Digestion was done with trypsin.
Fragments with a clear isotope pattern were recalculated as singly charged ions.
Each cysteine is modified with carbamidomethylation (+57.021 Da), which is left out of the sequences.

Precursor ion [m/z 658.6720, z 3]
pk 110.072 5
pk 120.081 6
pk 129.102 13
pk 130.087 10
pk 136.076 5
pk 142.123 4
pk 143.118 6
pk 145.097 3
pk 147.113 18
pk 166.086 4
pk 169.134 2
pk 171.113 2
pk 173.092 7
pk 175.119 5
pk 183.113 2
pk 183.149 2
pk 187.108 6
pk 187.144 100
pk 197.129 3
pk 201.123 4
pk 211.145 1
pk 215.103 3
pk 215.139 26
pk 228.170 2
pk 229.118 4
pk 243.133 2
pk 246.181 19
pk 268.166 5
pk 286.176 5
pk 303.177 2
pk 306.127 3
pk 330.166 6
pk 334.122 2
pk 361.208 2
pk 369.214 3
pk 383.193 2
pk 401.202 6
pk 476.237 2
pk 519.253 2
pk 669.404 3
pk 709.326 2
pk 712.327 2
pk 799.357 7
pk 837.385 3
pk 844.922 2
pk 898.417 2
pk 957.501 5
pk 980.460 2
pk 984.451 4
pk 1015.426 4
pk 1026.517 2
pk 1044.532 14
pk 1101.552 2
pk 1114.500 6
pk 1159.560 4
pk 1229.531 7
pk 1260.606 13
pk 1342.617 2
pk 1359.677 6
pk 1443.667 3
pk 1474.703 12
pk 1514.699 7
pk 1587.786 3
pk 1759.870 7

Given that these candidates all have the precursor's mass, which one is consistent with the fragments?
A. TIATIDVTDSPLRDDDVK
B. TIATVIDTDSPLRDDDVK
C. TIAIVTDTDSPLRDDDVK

Selected: A, TIATIDVTDSPLRDDDVK.

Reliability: almost certain
Peak annotations:
y_1-H2O 129.102
y_1-NH3 130.087
internal AT-CO 145.097
y_1 147.113
internal AT 173.092
internal VT-H2O 183.113
internal PL-CO 183.149
internal DV-CO 187.108
a_2 187.144
b_2-H2O 197.129
internal VT 201.123
internal PL 211.145
internal DV 215.103
b_2 215.139
y_2-H2O 228.170
internal ID 229.118
y_2 246.181
b_3-H2O 268.166
b_3 286.176
internal TID 330.166
y_3 361.208
b_4-H2O 369.214
internal ATID 401.202
y_4 476.237
internal PLRDDD 712.327
y_15^2 844.922
y_8 957.501
y_9-H2O 1026.517
y_9 1044.532
y_10 1159.560
y_11 1260.606
y_12 1359.677
y_13 1474.703
y_14 1587.786
y_16 1759.870